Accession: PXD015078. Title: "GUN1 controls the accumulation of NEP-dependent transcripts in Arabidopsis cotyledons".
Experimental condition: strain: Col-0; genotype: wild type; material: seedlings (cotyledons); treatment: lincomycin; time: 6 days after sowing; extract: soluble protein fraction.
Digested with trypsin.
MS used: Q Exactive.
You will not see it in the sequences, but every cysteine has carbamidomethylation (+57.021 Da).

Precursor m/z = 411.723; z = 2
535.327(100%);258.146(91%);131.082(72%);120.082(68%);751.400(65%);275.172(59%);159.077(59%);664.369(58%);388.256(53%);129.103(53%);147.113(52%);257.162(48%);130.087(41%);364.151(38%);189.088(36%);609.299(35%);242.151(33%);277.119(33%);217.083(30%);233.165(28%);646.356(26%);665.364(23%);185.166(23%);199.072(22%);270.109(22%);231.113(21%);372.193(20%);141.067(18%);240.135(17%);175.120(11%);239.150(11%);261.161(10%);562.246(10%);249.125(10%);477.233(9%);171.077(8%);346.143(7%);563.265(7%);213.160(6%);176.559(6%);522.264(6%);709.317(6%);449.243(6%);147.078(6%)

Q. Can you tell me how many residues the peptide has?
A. The peptide has 7 residues.

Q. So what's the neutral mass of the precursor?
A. It is 821.431 Da, since (m/z − 1.00728) × 2 gives that value.

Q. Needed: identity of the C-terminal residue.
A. Lysine (K)

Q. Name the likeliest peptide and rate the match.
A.
* ASEFLQK	firm

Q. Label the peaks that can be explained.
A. 535.327 y4, 258.146 y2-NH3, 131.082 a2, 120.082 imm(F), 751.400 y6, 275.172 y2, 159.077 b2, 664.369 y5, 388.256 y3, 129.103 y1-H2O, 147.113 y1, 257.162 y2-H2O, 130.087 y1-NH3, 364.151 SEF internal, 189.088 SE-CO internal, 242.151 LQ internal, 277.119 EF internal, 217.083 SE internal, 233.165 FL-CO internal, 646.356 y5-H2O, 199.072 SE-H2O internal, 270.109 b3-H2O, 141.067 b2-H2O, 261.161 FL internal, 249.125 EF-CO internal, 477.233 SEFL internal, 346.143 SEF-H2O internal

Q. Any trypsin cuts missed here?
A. No site was missed.